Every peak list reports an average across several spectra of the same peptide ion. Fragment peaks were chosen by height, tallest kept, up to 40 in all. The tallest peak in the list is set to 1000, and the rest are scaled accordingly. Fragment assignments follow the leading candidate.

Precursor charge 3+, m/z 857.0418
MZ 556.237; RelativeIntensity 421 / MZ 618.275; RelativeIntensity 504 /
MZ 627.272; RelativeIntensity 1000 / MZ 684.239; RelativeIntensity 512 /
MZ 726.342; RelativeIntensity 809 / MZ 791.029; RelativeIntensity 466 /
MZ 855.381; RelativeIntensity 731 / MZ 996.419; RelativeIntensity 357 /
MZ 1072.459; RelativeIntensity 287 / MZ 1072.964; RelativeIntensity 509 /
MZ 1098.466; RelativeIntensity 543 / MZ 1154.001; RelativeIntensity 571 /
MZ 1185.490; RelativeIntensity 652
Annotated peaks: 556.237 (y4+), 627.272 (y5+ +A), 726.342 (y6+ +V), 855.381 (y7+ +E), 1098.466 (y9+ +DQ), 1185.490 (y10+ +S), 1072.459 (y19++), 1154.001 (y20++ +Y), 684.239 (b5+), 996.419 (b8+ +KPS), 618.275 (b11-H2O++), 1072.964 (y19++ iso1)
Match: DFYEEKPSISGMSDQEVADYMK, 0.90
Monoisotopic mass: 2568.1036 Da
Bond coverage: 10 of 21

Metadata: The sample comes from Zea mays. The data were collected using CID fragmentation.